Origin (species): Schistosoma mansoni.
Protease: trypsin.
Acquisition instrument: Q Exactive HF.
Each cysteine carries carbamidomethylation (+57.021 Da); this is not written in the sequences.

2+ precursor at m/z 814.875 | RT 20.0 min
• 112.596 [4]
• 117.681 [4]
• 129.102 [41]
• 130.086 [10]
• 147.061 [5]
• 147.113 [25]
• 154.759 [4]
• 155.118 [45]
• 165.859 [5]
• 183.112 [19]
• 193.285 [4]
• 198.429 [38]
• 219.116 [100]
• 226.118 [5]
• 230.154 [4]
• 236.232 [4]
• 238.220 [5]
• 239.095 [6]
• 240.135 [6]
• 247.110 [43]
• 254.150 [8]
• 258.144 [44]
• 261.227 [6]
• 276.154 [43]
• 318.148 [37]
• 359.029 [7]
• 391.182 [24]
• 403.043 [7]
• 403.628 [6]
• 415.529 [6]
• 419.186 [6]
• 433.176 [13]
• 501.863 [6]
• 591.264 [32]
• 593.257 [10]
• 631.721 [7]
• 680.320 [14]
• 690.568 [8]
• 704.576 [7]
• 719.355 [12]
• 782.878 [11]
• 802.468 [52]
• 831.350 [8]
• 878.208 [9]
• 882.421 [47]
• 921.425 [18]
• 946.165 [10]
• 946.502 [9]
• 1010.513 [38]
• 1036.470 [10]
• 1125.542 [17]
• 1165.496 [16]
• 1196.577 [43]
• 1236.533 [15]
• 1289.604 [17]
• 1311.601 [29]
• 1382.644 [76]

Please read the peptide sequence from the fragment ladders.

For the precursor at m/z 814.875 in charge state 2+, the neutral mass is 1627.735 Da.

y ladder from the C-terminus, baseline water + proton = 19.018:
y1 147.113: +128.095 = K
y2 276.154: +129.041 = E
y3 391.182: +115.028 = D
y5 591.264: +200.082 = possibly A + E (order not shown)
y6 719.355: +128.091 = K
y7 882.421: +163.066 = Y
y8 1010.513: +128.092 = K
y9 1125.542: +115.029 = D
y10 1196.577: +71.035 = A
y11 1311.601: +115.024 = D
y12 1382.644: +71.043 = A
Delta (MH+ - last y): 246.10 = possibly M(+15.99) + V (order not shown)

Beginning at a proton (1.007), read the b ions from the N-terminus:
b2 247.110: +246.103 = possibly M(+15.99) + V (order not shown)
b3 318.148: +71.038 = A
b4 433.176: +115.028 = D

Putting the steps together: <gap 246.103>ADADKYK<gap 200.082>DEK. This is not a full sequence.

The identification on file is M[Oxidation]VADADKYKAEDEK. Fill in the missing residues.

246.103: M[Oxidation]V, 246.104 by calculation
200.082: AE, 200.080 by calculation
Calculated mass 1627.740 Da; observed 1627.735 Da.

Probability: 99%
Peak annotations: a2 219.116 | y12 1382.644 | y7 882.421 | y2-H2O 258.144 | y10 1196.577 | b2 247.110 | y2 276.154 | y1-H2O 129.102 | y8 1010.513 | b3 318.148 | y5 591.264 | y11 1311.601 | y1 147.113 | y3 391.182 | b2-CH4SO 183.112 | y9 1125.542 | b12-CH4SO 1289.604 | b4 433.176 | y6 719.355 | precursor-CH4SO^2+ 782.878 | y1-NH3 130.086 | b3-CH4SO 254.150